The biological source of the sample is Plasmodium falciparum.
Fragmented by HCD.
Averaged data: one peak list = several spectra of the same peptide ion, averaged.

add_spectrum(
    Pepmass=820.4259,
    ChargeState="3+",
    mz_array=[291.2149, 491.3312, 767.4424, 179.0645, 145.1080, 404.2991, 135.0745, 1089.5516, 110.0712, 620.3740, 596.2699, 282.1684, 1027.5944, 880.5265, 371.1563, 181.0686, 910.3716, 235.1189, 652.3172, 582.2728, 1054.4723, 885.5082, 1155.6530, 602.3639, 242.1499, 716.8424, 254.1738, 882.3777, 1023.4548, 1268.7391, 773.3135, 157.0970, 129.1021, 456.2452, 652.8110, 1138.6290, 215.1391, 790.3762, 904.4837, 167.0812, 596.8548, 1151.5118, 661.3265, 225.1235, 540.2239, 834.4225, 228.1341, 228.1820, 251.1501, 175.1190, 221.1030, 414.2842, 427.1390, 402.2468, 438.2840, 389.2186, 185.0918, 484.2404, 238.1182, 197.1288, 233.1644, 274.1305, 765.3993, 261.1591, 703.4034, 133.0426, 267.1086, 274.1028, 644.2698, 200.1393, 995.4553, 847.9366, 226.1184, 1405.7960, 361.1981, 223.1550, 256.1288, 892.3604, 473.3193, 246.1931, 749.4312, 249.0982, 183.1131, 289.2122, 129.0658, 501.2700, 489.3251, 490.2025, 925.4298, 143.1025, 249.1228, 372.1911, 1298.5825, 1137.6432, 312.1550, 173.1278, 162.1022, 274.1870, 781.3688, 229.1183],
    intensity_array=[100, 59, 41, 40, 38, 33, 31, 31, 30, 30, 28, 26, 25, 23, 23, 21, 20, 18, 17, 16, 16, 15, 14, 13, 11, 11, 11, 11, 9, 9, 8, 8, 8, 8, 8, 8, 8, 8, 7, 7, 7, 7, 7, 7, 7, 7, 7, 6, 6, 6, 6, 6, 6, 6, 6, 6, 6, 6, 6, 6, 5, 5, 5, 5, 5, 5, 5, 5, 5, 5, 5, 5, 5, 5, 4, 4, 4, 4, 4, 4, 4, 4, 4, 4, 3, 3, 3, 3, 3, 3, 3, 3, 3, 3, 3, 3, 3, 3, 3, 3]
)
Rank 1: (itraq4)-HPSADLC(cam)EHLQFLFESLK(itraq4) - very strong, 99%
Modified residues: an iTRAQ 4-plex tag on the N-terminus, carbamidomethylation on C7 and an iTRAQ 4-plex tag on K18 | Formula: C106[13C]6H171N27[15N]2O31S | Calculated mass: 2458.2559 Da | Explained intensity: 67%
Annotated peaks:
ion	m/z
y1+	291.2149
y3+	491.3312
y5+	767.4424
cleaved tag	145.1080
y2+	404.2991
y17++	1089.5516
immonium H	110.0712
y4+	620.3740
b9++	596.2699
b1+	282.1684
y7+	1027.5944
y6+	880.5265
internal PSAD	371.1563
b5+	652.3172
b8+	1054.4723
y8+	1155.6530
y4-H2O+	602.3639
internal LQ	242.1499
b11++	716.8424
a1+	254.1738
y9+	1268.7391
internal PS-CO	157.0970
b10++	652.8110
y8-NH3+	1138.6290
b12++	790.3762
y13++	904.4837
internal PS-H2O	167.0812
internal LC(cam)EH	540.2239
internal HL	251.1501
internal C(cam)EH	427.1390
internal LQF	389.2186
internal PS	185.0918
internal PSADL	484.2404
internal PSA-H2O	238.1182
internal FL-CO	233.1644
b6+	765.3993
internal FL	261.1591
y10++	703.4034
immonium C(cam)	133.0426
internal EH	267.1086
internal SAD	274.1028
internal PSADLC(cam)	644.2698
y12++	847.9366
y10+	1405.7960
internal HL-CO	223.1550
internal PSA	256.1288
y3-H2O+	473.3193
y5-H2O+	749.4312
internal EH-H2O	249.0982
b7+	925.4298
y8-H2O+	1137.6432
y1-NH3+	274.1870
b12-H2O++	781.3688
internal DL	229.1183